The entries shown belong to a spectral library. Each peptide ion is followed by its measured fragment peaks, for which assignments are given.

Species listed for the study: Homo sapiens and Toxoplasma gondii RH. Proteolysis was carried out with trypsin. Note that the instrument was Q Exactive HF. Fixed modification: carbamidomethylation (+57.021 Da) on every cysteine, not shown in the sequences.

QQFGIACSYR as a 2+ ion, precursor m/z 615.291
moz: 110.072 | I: 2
moz: 120.081 | I: 4 | id: imm. F
moz: 129.066 | I: 1
moz: 129.103 | I: 7
moz: 130.087 | I: 2
moz: 136.076 | I: 4 | id: imm. Y
moz: 143.118 | I: 1
moz: 147.113 | I: 3
moz: 159.095 | I: 4
moz: 173.129 | I: 1
moz: 175.119 | I: 6 | id: y1
moz: 197.129 | I: 1
moz: 201.124 | I: 2
moz: 204.135 | I: 2
moz: 207.114 | I: 1
moz: 210.025 | I: 2
moz: 211.121 | I: 2
moz: 212.103 | I: 1
moz: 228.135 | I: 1
moz: 233.130 | I: 1
moz: 239.115 | I: 3 | id: b2-H2O
moz: 240.098 | I: 3 | id: b2-NH3
moz: 242.151 | I: 1 | id: internal GIA
moz: 244.167 | I: 5
moz: 257.125 | I: 1 | id: b2
moz: 301.188 | I: 8
moz: 315.204 | I: 2
moz: 317.220 | I: 1
moz: 331.197 | I: 1
moz: 338.183 | I: 2 | id: y2
moz: 360.222 | I: 2
moz: 369.137 | I: 2
moz: 387.168 | I: 6 | id: b3-NH3
moz: 404.718 | I: 1
moz: 408.186 | I: 2 | id: y3-NH3
moz: 418.194 | I: 1
moz: 426.217 | I: 2
moz: 444.192 | I: 4 | id: b4-NH3
moz: 448.236 | I: 1
moz: 450.247 | I: 2
moz: 455.213 | I: 1
moz: 458.251 | I: 2
moz: 463.222 | I: 2
moz: 468.228 | I: 2
moz: 471.289 | I: 2
moz: 482.204 | I: 1
moz: 486.231 | I: 2
moz: 501.279 | I: 3
moz: 511.290 | I: 1
moz: 523.280 | I: 4
moz: 529.285 | I: 3
moz: 538.247 | I: 2
moz: 545.298 | I: 2
moz: 563.336 | I: 5
moz: 568.216 | I: 2 | id: y4-NH3
moz: 575.279 | I: 10
moz: 585.248 | I: 12 | id: y4
moz: 588.338 | I: 2
moz: 592.285 | I: 3
moz: 597.776 | I: 7
moz: 606.288 | I: 17 | id: p-H2O²⁺
moz: 619.318 | I: 2
moz: 621.252 | I: 3
moz: 628.316 | I: 4 | id: b6-NH3
moz: 639.263 | I: 3 | id: y5-NH3
moz: 656.283 | I: 45 | id: y5
moz: 658.392 | I: 3
moz: 678.358 | I: 4
moz: 684.776 | I: 2
moz: 686.317 | I: 2
moz: 703.342 | I: 5
moz: 711.368 | I: 3
moz: 727.389 | I: 8
moz: 743.403 | I: 7
moz: 748.375 | I: 4
moz: 759.387 | I: 3
moz: 769.368 | I: 10 | id: y6
moz: 787.428 | I: 8
moz: 796.394 | I: 6
moz: 799.481 | I: 4
moz: 807.407 | I: 10
moz: 826.389 | I: 59 | id: y7
moz: 830.442 | I: 4
moz: 832.379 | I: 4
moz: 844.463 | I: 3
moz: 856.475 | I: 9
moz: 900.486 | I: 12
moz: 903.465 | I: 15
moz: 905.472 | I: 24
moz: 922.417 | I: 5
moz: 927.460 | I: 5
moz: 943.544 | I: 28
moz: 949.440 | I: 4
moz: 956.440 | I: 6 | id: y8-NH3
moz: 973.458 | I: 100 | id: y8
moz: 979.448 | I: 5
moz: 990.442 | I: 6
moz: 1001.494 | I: 5
moz: 1013.626 | I: 5
moz: 1117.556 | I: 11
P(correct): 99%

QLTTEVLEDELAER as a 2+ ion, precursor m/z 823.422
moz: 110.072 | I: 3
moz: 120.081 | I: 8
moz: 129.066 | I: 2
moz: 129.103 | I: 9
moz: 136.076 | I: 8
moz: 147.113 | I: 4
moz: 158.093 | I: 2 | id: y1-NH3
moz: 159.092 | I: 2
moz: 175.119 | I: 14 | id: y1
moz: 197.129 | I: 7
moz: 202.082 | I: 2
moz: 207.114 | I: 2
moz: 214.156 | I: 5 | id: a2
moz: 215.140 | I: 4
moz: 223.109 | I: 2
moz: 227.103 | I: 2
moz: 228.135 | I: 3
moz: 235.110 | I: 2
moz: 241.083 | I: 2
moz: 242.151 | I: 5 | id: b2
moz: 249.162 | I: 2
moz: 251.104 | I: 2
moz: 259.093 | I: 2
moz: 260.198 | I: 4
moz: 263.139 | I: 2
moz: 272.172 | I: 2
moz: 280.112 | I: 2
moz: 280.166 | I: 3
moz: 284.125 | I: 3
moz: 288.204 | I: 2
moz: 298.141 | I: 2
moz: 304.163 | I: 4 | id: y2
moz: 310.213 | I: 4
moz: 314.173 | I: 3 | id: internal ELA
moz: 322.190 | I: 2
moz: 325.187 | I: 5 | id: b3-H2O
moz: 343.206 | I: 3
moz: 347.172 | I: 2
moz: 349.152 | I: 3
moz: 355.164 | I: 2
moz: 371.155 | I: 4
moz: 373.182 | I: 4
moz: 391.201 | I: 4
moz: 406.166 | I: 2
moz: 409.205 | I: 2
moz: 419.242 | I: 5
moz: 423.226 | I: 6
moz: 447.241 | I: 3
moz: 456.250 | I: 4
moz: 472.240 | I: 3
moz: 488.279 | I: 5 | id: y4
moz: 496.202 | I: 4
moz: 510.264 | I: 9
moz: 538.254 | I: 6
moz: 556.276 | I: 7
moz: 574.298 | I: 4
moz: 583.258 | I: 21
moz: 597.328 | I: 5
moz: 601.286 | I: 5
moz: 617.322 | I: 18 | id: y5
moz: 621.334 | I: 6
moz: 626.318 | I: 7
moz: 630.334 | I: 12
moz: 675.347 | I: 7
moz: 682.328 | I: 9
moz: 683.970 | I: 6
moz: 702.361 | I: 17
moz: 703.346 | I: 25
moz: 732.358 | I: 10 | id: y6
moz: 743.420 | I: 10
moz: 761.366 | I: 8
moz: 800.924 | I: 8
moz: 805.423 | I: 10
moz: 815.428 | I: 35
moz: 861.405 | I: 45 | id: y7
moz: 866.392 | I: 17
moz: 892.458 | I: 10
moz: 952.500 | I: 17
moz: 958.488 | I: 11
moz: 962.444 | I: 17
moz: 974.482 | I: 88 | id: y8
moz: 979.468 | I: 18
moz: 1009.405 | I: 57
moz: 1023.499 | I: 24
moz: 1039.436 | I: 12
moz: 1066.512 | I: 14
moz: 1073.553 | I: 56 | id: y9
moz: 1075.583 | I: 100
moz: 1093.504 | I: 67
moz: 1104.532 | I: 20
moz: 1111.524 | I: 16
moz: 1122.487 | I: 27
moz: 1138.527 | I: 21
moz: 1146.523 | I: 31
moz: 1156.541 | I: 19
moz: 1172.551 | I: 64
moz: 1200.625 | I: 32
moz: 1207.598 | I: 21
moz: 1303.636 | I: 64 | id: y11
moz: 1404.682 | I: 70 | id: y12
P(correct): 98%

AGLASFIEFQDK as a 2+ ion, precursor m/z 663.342
moz: 120.081 | I: 3 | id: imm. F
moz: 129.102 | I: 1 | id: y1-H2O
moz: 136.076 | I: 1
moz: 143.118 | I: 1
moz: 147.113 | I: 2 | id: y1
moz: 175.119 | I: 1
moz: 197.128 | I: 1
moz: 207.113 | I: 2 | id: internal SF-CO
moz: 233.166 | I: 2
moz: 235.108 | I: 2 | id: internal SF
moz: 242.150 | I: 16 | id: b3
moz: 243.130 | I: 3
moz: 244.093 | I: 2 | id: internal QD
moz: 259.108 | I: 1
moz: 262.140 | I: 5 | id: y2
moz: 268.166 | I: 1
moz: 276.135 | I: 2 | id: internal FQ
moz: 285.192 | I: 2 | id: a4
moz: 288.136 | I: 3 | id: internal ASF-H2O
moz: 306.144 | I: 2 | id: internal ASF
moz: 311.172 | I: 2
moz: 313.187 | I: 2 | id: b4
moz: 329.182 | I: 2 | id: internal GLAS
moz: 345.155 | I: 3
moz: 348.191 | I: 2 | id: internal SFI
moz: 373.172 | I: 10 | id: y3-NH3
moz: 382.211 | I: 1 | id: b5-H2O
moz: 387.167 | I: 3 | id: internal EFQ-H2O
moz: 390.202 | I: 13 | id: y3
moz: 391.157 | I: 3
moz: 400.220 | I: 1 | id: b5
moz: 405.176 | I: 2 | id: internal EFQ
moz: 419.231 | I: 3 | id: internal LASF
moz: 435.190 | I: 1
moz: 458.237 | I: 4
moz: 477.234 | I: 5 | id: internal SFIE
moz: 484.254 | I: 1
moz: 500.797 | I: 2
moz: 502.213 | I: 1
moz: 520.216 | I: 3
moz: 529.277 | I: 4 | id: b6-H2O
moz: 537.268 | I: 46 | id: y4
moz: 548.276 | I: 3
moz: 596.316 | I: 2
moz: 606.300 | I: 2
moz: 619.312 | I: 2 | id: y11-NH3²⁺
moz: 633.292 | I: 2
moz: 648.301 | I: 15 | id: y5-H2O
moz: 666.312 | I: 44 | id: y5
moz: 676.349 | I: 2
moz: 695.345 | I: 3
moz: 762.367 | I: 3 | id: y6-NH3
moz: 779.394 | I: 57 | id: y6
moz: 911.463 | I: 4
moz: 926.460 | I: 44 | id: y7
moz: 996.482 | I: 6
moz: 1013.496 | I: 100 | id: y8
moz: 1023.466 | I: 5
moz: 1066.523 | I: 9 | id: y9-H2O
moz: 1084.533 | I: 70 | id: y9
P(correct): 99%

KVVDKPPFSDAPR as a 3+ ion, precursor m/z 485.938
moz: 110.072 | I: 7
moz: 120.081 | I: 2 | id: imm. F
moz: 129.103 | I: 12
moz: 130.087 | I: 2
moz: 136.076 | I: 5
moz: 147.113 | I: 3
moz: 155.082 | I: 1
moz: 158.092 | I: 1 | id: y1-NH3
moz: 173.129 | I: 2
moz: 175.119 | I: 7 | id: y1
moz: 183.150 | I: 3
moz: 197.129 | I: 3
moz: 201.124 | I: 3
moz: 211.143 | I: 2 | id: b2-NH3
moz: 215.140 | I: 2
moz: 226.119 | I: 5
moz: 227.101 | I: 1
moz: 231.123 | I: 1
moz: 235.118 | I: 1
moz: 244.138 | I: 8
moz: 253.094 | I: 2
moz: 255.147 | I: 2 | id: y2-NH3
moz: 256.093 | I: 3
moz: 258.146 | I: 1
moz: 262.150 | I: 1
moz: 266.161 | I: 2
moz: 272.172 | I: 4 | id: y2
moz: 273.136 | I: 2 | id: y5²⁺
moz: 274.188 | I: 5
moz: 284.171 | I: 2
moz: 286.149 | I: 1
moz: 288.204 | I: 2
moz: 301.129 | I: 3
moz: 303.178 | I: 2
moz: 314.171 | I: 2 | id: internal VVD
moz: 322.187 | I: 2
moz: 324.130 | I: 2
moz: 325.188 | I: 1
moz: 343.210 | I: 10 | id: y3
moz: 354.143 | I: 2
moz: 369.178 | I: 3
moz: 384.704 | I: 3
moz: 395.201 | I: 7 | id: y7²⁺
moz: 423.199 | I: 2
moz: 440.235 | I: 2
moz: 443.726 | I: 28 | id: y8²⁺
moz: 447.727 | I: 3
moz: 453.216 | I: 2
moz: 468.236 | I: 3
moz: 470.337 | I: 2
moz: 476.212 | I: 2
moz: 507.772 | I: 5 | id: y9²⁺
moz: 512.247 | I: 3
moz: 528.293 | I: 4
moz: 545.267 | I: 11 | id: y5
moz: 554.334 | I: 7
moz: 563.785 | I: 5
moz: 585.837 | I: 3
moz: 591.282 | I: 5
moz: 599.316 | I: 11
moz: 606.282 | I: 10
moz: 609.303 | I: 4
moz: 612.309 | I: 8
moz: 626.319 | I: 9
moz: 644.330 | I: 6
moz: 648.301 | I: 5
moz: 655.378 | I: 7
moz: 692.338 | I: 15 | id: y6
moz: 741.348 | I: 9
moz: 769.413 | I: 7
moz: 789.390 | I: 62 | id: y7
moz: 869.426 | I: 10
moz: 871.405 | I: 10
moz: 886.443 | I: 100 | id: y8
P(correct): 99%